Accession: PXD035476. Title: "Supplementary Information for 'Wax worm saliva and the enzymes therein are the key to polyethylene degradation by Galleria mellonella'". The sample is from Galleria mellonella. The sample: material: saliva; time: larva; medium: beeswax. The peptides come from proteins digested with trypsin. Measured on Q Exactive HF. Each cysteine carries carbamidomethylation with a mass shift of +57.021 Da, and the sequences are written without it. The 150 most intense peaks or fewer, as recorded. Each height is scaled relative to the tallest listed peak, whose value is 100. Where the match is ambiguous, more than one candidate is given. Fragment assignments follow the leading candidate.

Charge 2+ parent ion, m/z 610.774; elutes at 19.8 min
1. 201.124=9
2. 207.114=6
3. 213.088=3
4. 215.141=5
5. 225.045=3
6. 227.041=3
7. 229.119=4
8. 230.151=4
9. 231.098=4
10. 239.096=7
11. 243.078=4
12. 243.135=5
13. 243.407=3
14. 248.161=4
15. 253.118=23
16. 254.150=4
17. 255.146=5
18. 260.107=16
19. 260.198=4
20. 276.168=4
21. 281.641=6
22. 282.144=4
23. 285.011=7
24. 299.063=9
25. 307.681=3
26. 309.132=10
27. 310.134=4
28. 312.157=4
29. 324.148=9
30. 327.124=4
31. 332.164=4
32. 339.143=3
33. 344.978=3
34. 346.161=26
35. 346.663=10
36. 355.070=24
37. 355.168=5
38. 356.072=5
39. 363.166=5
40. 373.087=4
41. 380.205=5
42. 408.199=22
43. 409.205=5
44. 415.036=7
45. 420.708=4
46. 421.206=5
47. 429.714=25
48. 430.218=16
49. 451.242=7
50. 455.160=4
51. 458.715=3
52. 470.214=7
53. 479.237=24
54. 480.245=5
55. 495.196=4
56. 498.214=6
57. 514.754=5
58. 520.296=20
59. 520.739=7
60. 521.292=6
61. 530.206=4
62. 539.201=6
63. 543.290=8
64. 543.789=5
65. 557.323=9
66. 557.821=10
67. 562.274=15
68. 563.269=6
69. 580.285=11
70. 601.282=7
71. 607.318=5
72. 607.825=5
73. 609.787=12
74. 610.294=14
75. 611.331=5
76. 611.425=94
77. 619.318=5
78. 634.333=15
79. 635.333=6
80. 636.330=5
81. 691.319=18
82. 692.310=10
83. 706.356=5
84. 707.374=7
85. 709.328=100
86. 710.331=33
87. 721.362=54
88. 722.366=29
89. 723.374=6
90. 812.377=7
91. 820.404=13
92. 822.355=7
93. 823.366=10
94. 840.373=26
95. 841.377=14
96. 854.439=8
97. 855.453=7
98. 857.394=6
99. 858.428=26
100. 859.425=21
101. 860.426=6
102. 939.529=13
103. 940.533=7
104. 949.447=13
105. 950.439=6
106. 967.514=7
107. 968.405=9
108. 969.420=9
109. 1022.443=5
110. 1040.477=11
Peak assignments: y2 at 253.118; b3 at 309.132; b4 at 408.199; b5 at 479.237; b6 at 580.285; b7 at 709.328; b7²⁺ at 355.168; b8 at 840.373; y3-H2O at 363.166; y4-NH3 at 495.196; b6-H2O at 562.274; b6-H2O²⁺ at 281.641; b7-H2O at 691.319; b7-NH3 at 692.310; b7-H2O²⁺ at 346.161; b8-H2O at 822.355; b10-NH3 at 1022.443; a4 at 380.205; a5 at 451.242; a8 at 812.377; b6-H2O²⁺ iso1 at 282.144; b3 iso1 at 310.134; b7-H2O²⁺ iso1 at 346.663; b4 iso1 at 409.205; b5 iso1 at 480.245; b7 iso1 at 710.331; b8 iso1 at 841.377
Candidate peptides:
#1 HGNVATEMQAY [99%]
Intensity explained: 34%; Cleavages seen: 7 of 10; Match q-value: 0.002; Neutral mass: 1219.533 Da; Residues whose order the peaks leave open: H1-N3, A10-Y11